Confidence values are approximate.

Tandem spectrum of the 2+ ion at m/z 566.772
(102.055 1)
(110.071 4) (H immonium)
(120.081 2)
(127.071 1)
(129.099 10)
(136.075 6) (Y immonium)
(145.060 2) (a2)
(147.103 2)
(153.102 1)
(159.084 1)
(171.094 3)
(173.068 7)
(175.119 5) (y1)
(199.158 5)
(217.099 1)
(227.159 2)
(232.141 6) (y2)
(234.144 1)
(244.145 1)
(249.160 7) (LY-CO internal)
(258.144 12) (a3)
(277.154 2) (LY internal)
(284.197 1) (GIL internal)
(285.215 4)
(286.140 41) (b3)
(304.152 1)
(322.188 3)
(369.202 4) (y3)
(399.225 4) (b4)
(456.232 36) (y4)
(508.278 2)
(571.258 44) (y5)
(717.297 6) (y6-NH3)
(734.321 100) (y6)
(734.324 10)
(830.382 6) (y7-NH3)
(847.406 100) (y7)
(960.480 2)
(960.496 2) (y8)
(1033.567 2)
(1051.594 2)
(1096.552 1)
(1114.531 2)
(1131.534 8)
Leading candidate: DGILYDSHGR
Confidence in the match: 99%
Alternative assignments: none close
Modified residues: none | Formula: C48H73N15O17 | Theoretical neutral mass: 1131.5309 Da | Cleavages seen: 8 of 9 | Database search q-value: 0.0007 | Order not fixed by the main ion series: D1-G2

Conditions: The protease here was trypsin.